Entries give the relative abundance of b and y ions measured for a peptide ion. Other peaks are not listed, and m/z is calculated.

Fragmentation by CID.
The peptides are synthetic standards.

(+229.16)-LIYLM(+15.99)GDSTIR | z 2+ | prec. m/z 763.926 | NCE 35
343.254 20 b1
456.338 20 b2
476.283 60 y4
732.486 999 b4
1051.570 30 b7
1071.514 10 y9
1184.598 10 y10

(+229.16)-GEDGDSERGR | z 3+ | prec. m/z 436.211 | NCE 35
175.119 20 y1
194.624 70 y3²⁺
232.140 30 y2
287.192 20 b1
302.662 999 y5²⁺
388.686 709 y7²⁺
416.234 130 b2
446.199 30 y8²⁺
531.261 380 b3
538.246 20 b8²⁺
566.757 70 b9²⁺
588.283 40 b4
604.316 10 y5
703.310 330 b5
919.384 20 b7

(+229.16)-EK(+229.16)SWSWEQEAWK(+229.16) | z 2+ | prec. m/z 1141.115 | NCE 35
359.213 80 b1
376.276 400 y1
562.355 280 y2
631.850 20 b6²⁺
633.392 599 y3
696.372 30 b7²⁺
716.471 300 b2
760.401 180 b8²⁺
762.435 230 y4
783.383 40 y10²⁺
803.503 240 b3
824.922 340 b9²⁺
860.441 370 b10²⁺
890.493 529 y5
953.480 260 b11²⁺
962.012 579 y11²⁺
989.582 360 b4
1019.536 370 y6
1076.614 999 b5
1205.615 410 y7
1262.693 120 b6
1292.647 589 y8
1391.736 569 b7
1478.727 320 y9
1519.795 210 b8
1565.759 330 y10
1648.837 689 b9
1719.874 679 b10
1905.954 330 b11
1923.016 180 y11

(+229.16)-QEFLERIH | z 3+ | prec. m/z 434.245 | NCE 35
156.077 210 y1
213.135 50 y3²⁺
269.161 110 y2
277.656 40 y4²⁺
334.198 200 y5²⁺
358.229 160 b1
407.732 260 y6²⁺
487.271 999 b2
516.787 609 b6²⁺
554.305 969 y4
573.329 689 b7²⁺
634.340 639 b3
667.389 480 y5
747.424 70 b4
814.457 30 y6
876.466 30 b5

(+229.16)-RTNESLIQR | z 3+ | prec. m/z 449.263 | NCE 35
175.119 529 y1
193.639 50 b1²⁺
208.634 50 y3²⁺
244.163 50 b2²⁺
265.176 20 y4²⁺
301.185 180 b3²⁺
303.178 260 y2
308.692 20 y5²⁺
365.706 420 b4²⁺
373.214 20 y6²⁺
386.271 180 b1
409.222 360 b5²⁺
416.262 669 y3
465.764 999 b6²⁺
480.759 20 y8²⁺
487.319 40 b2
522.306 879 b7²⁺
529.346 440 y4
586.335 899 b8²⁺
601.362 30 b3
616.378 589 y5
730.405 30 b4
745.420 70 y6
817.437 30 b5
859.463 50 y7
930.521 130 b6
960.511 20 y8
1043.605 90 b7

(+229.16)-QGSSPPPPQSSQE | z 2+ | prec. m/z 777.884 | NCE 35
276.119 20 y2
358.229 20 b1
363.151 30 y3
415.250 20 b2
450.183 40 y4
502.282 90 b3
589.314 999 b4
675.294 50 y6
686.367 100 b5
783.420 50 b6
869.400 130 y8
880.473 40 b7
966.453 889 y9
1053.485 80 y10
1105.584 170 b9
1192.616 90 b10
1197.538 20 y12
1279.648 90 b11

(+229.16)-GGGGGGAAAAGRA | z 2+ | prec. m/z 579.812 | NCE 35
258.648 15 y6²⁺
287.192 89 b1
303.178 30 y3
322.677 45 y8²⁺
344.213 45 b2
351.188 45 y9²⁺
374.215 75 y4
401.235 60 b3
408.210 15 y11²⁺
436.720 45 y12²⁺
445.252 119 y5
458.256 60 b4
515.278 313 b5
516.289 89 y6
535.289 999 b12²⁺
572.299 209 b6
587.326 30 y7
643.336 641 b7
644.347 164 y8
701.369 149 y9
714.373 388 b8
758.390 283 y10
785.410 522 b9
815.412 60 y11
856.447 313 b10
872.433 179 y12
913.469 179 b11